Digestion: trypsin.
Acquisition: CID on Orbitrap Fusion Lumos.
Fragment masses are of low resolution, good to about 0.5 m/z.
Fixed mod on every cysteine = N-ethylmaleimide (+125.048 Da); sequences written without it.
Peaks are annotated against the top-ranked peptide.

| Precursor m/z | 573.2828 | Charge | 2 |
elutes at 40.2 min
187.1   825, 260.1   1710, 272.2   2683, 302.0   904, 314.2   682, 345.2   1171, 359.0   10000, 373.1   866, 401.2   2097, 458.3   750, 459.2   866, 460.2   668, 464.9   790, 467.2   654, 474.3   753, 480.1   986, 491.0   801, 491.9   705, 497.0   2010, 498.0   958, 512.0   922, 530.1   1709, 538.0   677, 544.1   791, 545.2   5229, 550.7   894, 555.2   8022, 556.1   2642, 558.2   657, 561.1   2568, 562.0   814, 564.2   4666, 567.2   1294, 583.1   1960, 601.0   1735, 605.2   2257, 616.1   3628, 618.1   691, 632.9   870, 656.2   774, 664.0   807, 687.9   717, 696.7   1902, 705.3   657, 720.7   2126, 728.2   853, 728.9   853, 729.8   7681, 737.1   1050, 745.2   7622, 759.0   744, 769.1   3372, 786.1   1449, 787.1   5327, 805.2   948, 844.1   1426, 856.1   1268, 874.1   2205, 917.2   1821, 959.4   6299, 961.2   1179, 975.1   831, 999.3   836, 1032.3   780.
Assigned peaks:
y2+: 272.2
y3+: 359.0
y4+: 545.2
y5+: 616.1
y6+: 745.2
y7+: 844.1
y8+: 959.4
y8++: 480.1
b2+: 187.1
b3+: 302.0
b4+: 401.2
b5+: 530.1
b6+: 601.0
b7+: 787.1
b8+: 874.1
y6-NH3+: 728.2
b5-H2O+: 512.0
b6-H2O+: 583.1
b8-H2O+: 856.1
a4+ or y6++: 373.1
precursor-H2O++: 564.2
Proposed peptide: SVDVEAWSPR (confidence 0.99)
Theoretical neutral mass: 1144.5513 Da; Explained intensity: 50%; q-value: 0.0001; Neutral mass: 1144.551 Da; Order not shown by the fragments: S1-V2, P9-R10